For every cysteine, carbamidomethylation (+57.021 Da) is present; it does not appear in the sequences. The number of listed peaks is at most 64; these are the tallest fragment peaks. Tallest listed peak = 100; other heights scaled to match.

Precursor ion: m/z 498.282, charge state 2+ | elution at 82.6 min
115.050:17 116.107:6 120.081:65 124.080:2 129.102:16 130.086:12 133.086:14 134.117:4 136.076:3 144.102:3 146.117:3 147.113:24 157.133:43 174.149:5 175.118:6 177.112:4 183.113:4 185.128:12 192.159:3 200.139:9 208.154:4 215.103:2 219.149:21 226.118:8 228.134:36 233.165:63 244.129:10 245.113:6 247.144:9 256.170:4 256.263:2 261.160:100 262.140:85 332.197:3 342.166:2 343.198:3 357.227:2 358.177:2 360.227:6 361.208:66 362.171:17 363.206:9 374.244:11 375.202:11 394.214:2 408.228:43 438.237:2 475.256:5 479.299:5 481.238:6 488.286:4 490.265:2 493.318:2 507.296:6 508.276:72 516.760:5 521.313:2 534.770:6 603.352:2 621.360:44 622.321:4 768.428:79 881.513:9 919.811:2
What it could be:
1. [Carbamyl]-AIFLFVDK, 99%
Source protein: Gamma-aminobutyric acid receptor-associated protein-like 2 (GABARAPL2, P60520); Location: 75-82; Organism: Homo sapiens; Precursor neutral mass: 994.549 Da
Assignments: int. IF = 261.160, y2 = 262.140, y6 = 768.428, y4 = 508.276, y3 = 361.208, immonium F = 120.081, int. IF-CO = 233.165, y5 = 621.360, int. FLF = 408.228, b2 = 228.134, y1 = 147.113, int. FV-CO = 219.149, b1 = 115.050, int. FVD = 362.171, y1-H2O = 129.102, y1-NH3 = 130.086, int. IFL = 374.244, b3 = 375.202, y2-H2O = 244.129, a2 = 200.139, int. FV = 247.144, y7 = 881.513, int. FLFV = 507.296, y2-NH3 = 245.113, int. LFV = 360.227, int. LFVD = 475.256, b4 = 488.286, y3-H2O = 343.198, int. IFLF = 521.313, y4-H2O = 490.265, y5-H2O = 603.352, int. VD = 215.103

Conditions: organism=Homo sapiens. Sample conditions: clinical group: histologically normal; time: adult; material: spinal cord; extract: basic reversed-phase peptide fractionation; method: basic reversed-phase fractionation, LTQ Orbitrap Elite; fraction: 08. The protease used was trypsin. For these spectra the fragmentation method was HCD.